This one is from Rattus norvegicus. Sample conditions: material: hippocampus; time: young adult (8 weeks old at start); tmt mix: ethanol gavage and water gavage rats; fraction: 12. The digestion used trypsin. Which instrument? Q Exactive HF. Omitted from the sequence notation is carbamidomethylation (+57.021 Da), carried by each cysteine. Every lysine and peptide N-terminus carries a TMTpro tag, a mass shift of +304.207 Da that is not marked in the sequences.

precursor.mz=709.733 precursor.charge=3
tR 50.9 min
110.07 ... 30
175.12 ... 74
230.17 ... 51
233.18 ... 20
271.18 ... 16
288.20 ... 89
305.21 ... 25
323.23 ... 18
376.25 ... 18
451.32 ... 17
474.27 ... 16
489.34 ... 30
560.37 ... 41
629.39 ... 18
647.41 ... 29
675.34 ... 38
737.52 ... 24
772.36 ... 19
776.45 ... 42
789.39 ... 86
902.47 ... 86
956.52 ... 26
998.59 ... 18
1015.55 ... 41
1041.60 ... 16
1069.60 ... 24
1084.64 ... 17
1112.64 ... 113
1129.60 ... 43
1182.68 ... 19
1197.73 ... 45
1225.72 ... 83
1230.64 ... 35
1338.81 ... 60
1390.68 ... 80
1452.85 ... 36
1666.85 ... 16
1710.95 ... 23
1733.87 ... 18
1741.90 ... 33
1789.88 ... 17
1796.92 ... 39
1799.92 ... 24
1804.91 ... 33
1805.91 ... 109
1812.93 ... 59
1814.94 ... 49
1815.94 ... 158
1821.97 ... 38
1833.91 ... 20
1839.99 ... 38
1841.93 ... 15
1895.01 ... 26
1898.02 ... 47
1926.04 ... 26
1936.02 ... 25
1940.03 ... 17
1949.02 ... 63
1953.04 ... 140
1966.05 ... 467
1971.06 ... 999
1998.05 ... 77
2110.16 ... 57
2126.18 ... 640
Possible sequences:
  KCTNILNSNGELR 99%
Chemical formula: C77[13C]14H157N23[15N]4O28S | Intensity explained: 24% | Protein match: Plasma membrane calcium-transporting ATPase 3 (Atp2b3, Q64568) | Species: Rattus norvegicus | Order not fixed by the main ion series: S8-N9
Fragment ions: 1112.64 is b4, 288.20 is y2, 902.47 is y8, 789.39 is y7, 1225.72 is b5, 1390.68 is y12, 175.12 is y1, 1338.81 is b6, 1197.73 is a5, 1129.60 is y10, 1015.55 is y9, 675.34 is y6, 1839.99 is b11, 1821.97 is b11-H2O, 1452.85 is b7, 1230.64 is y11, 305.21 is whole tag, 737.52 is b1, 1710.95 is b10, 772.36 is y7-NH3, 998.59 is b3, 1084.64 is a4, 474.27 is y4, 271.18 is y2-NH3